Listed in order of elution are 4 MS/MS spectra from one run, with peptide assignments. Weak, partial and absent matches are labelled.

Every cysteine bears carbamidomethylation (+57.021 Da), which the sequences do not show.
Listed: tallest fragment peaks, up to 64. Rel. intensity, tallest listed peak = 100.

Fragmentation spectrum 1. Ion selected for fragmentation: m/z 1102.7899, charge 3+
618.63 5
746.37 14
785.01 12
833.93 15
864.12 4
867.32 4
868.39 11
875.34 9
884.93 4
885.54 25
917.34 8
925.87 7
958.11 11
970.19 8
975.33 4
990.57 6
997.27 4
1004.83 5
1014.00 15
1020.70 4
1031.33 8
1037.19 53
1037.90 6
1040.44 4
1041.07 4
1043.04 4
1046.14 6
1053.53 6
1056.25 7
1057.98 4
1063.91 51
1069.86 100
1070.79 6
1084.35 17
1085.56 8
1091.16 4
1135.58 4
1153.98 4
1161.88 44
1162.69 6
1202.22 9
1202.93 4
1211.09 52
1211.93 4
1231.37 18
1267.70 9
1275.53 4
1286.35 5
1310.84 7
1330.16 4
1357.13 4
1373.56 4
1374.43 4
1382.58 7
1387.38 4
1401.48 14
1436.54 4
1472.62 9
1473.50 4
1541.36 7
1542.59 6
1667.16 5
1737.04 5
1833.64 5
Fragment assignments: 1069.86 (p-H3PO4(3+)) | 1211.09 (y20(2+)) | 885.54 (b8) | 1231.37 (b22-H3PO4(2+)) | 833.93 (y14(2+)) | 746.37 (y6) | 785.01 (y14-H3PO4(2+)) | 958.11 (b17-H2O(2+)) | 1267.70 (y21(2+)) | 1202.22 (y20-H2O(2+)) | 875.34 (y7) | 1472.62 (y12 or b13) | 925.87 (y16-H3PO4(2+)) | 990.57 (y17-H3PO4(2+)) | 1833.64 (y15) | 1286.35 (y10) | 1373.56 (y11) | 1275.53 (y11-H3PO4) | 1374.43 (y11 M+1)
Proposed peptide: NTTKPETIPDMEDS(ph)PPVSDS(ph)EEQQESVR via the M+1 peak
Estimated confidence: medium, 65%
Other candidates: NTTKPETIPDMEDS(ph)PPVS(ph)DSEEQQESVR via the M+1 peak - very low, 35%
Same sequence; the site is what is uncertain.

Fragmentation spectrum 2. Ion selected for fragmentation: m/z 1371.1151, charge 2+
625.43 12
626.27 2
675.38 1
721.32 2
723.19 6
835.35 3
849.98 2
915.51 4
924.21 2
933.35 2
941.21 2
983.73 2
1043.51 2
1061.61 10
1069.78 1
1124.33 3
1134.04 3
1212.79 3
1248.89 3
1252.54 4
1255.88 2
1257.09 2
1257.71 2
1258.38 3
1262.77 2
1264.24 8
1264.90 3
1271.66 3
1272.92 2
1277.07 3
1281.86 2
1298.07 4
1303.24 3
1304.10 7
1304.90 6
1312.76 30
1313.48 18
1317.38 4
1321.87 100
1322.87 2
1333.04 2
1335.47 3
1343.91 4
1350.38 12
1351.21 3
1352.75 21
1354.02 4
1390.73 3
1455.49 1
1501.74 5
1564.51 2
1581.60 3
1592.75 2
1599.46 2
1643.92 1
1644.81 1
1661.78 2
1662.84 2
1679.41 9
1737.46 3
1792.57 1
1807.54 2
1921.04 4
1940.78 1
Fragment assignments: 1321.87 (p-H3PO4(2+)) | 1313.48 (y24(2+)) | 625.43 (b7-H3PO4) | 1350.38 (b14) | 1061.61 (y9) | 1679.41 (b17 or y15) | 723.19 (b7) | 1921.04 (y18) | 1252.54 (b14-H3PO4) | 835.35 (y7) | 1351.21 (b14 M+1) | 1390.73 (y12) | 1581.60 (b17-H3PO4) | 626.27 (b7-H3PO4 M+1)
Proposed peptide: GGNNRGS(ph)PGALSSDSELPENPYSQVK via the M+1 peak
Estimated confidence: medium, 80%
Other candidates: GGNNRGSPGALS(ph)SDSELPENPYSQVK via the M+1 peak - very low, 5%
Same sequence; the site is what is uncertain.

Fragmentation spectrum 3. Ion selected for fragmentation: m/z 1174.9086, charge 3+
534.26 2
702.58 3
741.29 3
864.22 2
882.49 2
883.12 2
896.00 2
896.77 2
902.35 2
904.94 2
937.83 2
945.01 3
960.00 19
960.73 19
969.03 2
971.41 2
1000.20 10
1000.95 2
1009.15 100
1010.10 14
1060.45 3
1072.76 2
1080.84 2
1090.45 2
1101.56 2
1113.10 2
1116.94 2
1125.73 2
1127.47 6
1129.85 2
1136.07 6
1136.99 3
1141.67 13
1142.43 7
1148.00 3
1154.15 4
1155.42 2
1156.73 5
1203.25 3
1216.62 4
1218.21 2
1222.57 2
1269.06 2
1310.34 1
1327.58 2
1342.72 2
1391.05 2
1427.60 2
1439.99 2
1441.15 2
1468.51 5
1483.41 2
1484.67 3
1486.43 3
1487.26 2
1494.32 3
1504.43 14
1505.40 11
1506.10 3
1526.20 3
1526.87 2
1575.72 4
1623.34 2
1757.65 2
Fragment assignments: 1009.15 (y17(2+)) | 960.00 (y17-H3PO4(2+)) | 960.73 (y16(2+) or y25(3+)) | 1504.43 (b14) | 1141.67 (p-H3PO4(3+)) | 1505.40 (b14 M+1) | 1000.20 (y17-H2O(2+)) | 1156.73 (y20-H2O(2+)) | 1575.72 (y28(2+)) | 741.29 (b7) | 1526.20 (y27(2+)) | 1494.32 (b27(2+)) | 534.26 (y4) | 1623.34 (b29(2+))
Proposed peptide: LAWVGDVFTTTPTDPRPLTS(ph)PLRQAADEEEK via the M+2 peak
Estimated confidence: medium, 80%
Other candidates: LAWVGDVFTTTPTDPRPLT(ph)SPLRQAADEEEK via the M+2 peak - very low, 10%
Same sequence; the site is what is uncertain.

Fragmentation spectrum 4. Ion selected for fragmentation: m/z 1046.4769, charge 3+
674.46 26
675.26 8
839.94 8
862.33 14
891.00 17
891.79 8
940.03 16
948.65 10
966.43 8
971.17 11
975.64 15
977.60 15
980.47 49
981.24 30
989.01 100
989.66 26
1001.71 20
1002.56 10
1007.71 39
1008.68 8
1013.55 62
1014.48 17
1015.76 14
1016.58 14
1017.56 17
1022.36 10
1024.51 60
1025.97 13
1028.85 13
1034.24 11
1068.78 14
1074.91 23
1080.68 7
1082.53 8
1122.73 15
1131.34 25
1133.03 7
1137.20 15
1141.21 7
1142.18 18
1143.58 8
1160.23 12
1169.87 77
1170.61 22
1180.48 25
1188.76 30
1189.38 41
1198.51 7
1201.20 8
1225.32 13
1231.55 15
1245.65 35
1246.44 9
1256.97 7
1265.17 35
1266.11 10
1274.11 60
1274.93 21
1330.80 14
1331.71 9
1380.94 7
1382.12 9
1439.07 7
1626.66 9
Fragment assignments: 989.01 (y16(2+)) | 1013.55 (p-H3PO4(3+)) | 1274.11 (y22(2+)) | 1024.51 (y17(2+)) | 1189.38 (y20(2+)) | 1265.17 (y22-H2O(2+)) | 1245.65 (y21(2+)) | 1131.34 (y19(2+)) | 1074.91 (y18(2+)) | 975.64 (y17-H3PO4(2+)) | 977.60 (y8) | 862.33 (y7) | 1330.80 (y23(2+)) | 1025.97 (y18-H3PO4(2+)) | 1225.32 (y22-H3PO4(2+)) | 839.94 (y13(2+)) | 1082.53 (y19-H3PO4(2+)) | 1439.07 (b25(2+)) | 1080.68 (b19(2+))
Proposed peptide: LYSLLGIDLTAPSNNS(ph)S(ph)PRDSPCKENK via the M+1 peak
Estimated confidence: very low, 30%
Other candidates: LYSLLGIDLTAPS(ph)NNSS(ph)PRDSPCKENK via the M+1 peak - very low, 25%; LYSLLGIDLTAPSNNSS(ph)PRDS(ph)PCKENK via the M+1 peak - very low, 15%; LYSLLGIDLTAPS(ph)NNS(ph)SPRDSPCKENK via the M+1 peak - very low, 10%
Same sequence; the site is what is uncertain.

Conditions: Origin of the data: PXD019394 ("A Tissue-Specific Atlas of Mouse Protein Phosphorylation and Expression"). Sample source (organism): Mus musculus. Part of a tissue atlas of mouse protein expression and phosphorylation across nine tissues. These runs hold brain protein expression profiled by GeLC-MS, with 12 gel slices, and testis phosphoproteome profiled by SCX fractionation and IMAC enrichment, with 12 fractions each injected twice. Recorded for this sample: run type: fraction series; material: testis; extract: phosphopeptides, SCX-IMAC enrichment; fraction: 8. For digestion, trypsin was used. Acquired on LTQ Orbitrap with CID. Low-resolution MS/MS; allow 0.5 m/z on fragment masses.